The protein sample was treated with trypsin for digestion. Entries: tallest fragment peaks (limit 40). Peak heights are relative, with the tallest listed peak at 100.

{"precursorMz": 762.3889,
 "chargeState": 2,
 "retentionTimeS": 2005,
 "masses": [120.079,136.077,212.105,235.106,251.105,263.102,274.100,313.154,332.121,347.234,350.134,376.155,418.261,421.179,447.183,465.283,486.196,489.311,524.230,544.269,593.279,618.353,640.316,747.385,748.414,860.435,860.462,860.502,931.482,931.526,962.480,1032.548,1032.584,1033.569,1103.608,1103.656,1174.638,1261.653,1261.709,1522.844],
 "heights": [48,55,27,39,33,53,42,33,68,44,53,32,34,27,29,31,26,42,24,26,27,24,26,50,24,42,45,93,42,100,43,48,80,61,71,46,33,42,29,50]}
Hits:
* FDSAATALEEAASLK - 99%
PTMs: none
Calculated mass: 1522.7515 Da
Precursor error: +7.7 ppm
Intensity explained: 47%
Backbone bonds with an ion: 11 of 14
Neutral mass: 1522.763 Da
Order taken from the database: F1-D2, S13-K15
Assignments:
120.08 → immonium F
235.11 → a2
263.10 → b2
332.12 → b3-H2O
347.23 → y3
350.13 → b3
418.26 → y4
421.18 → b4
489.31 → y5
618.35 → y6
747.39 → y7
860.46 → y8
931.53 → y9
1032.55 → y10
1103.61 → y11
1174.64 → y12
1261.65 → y13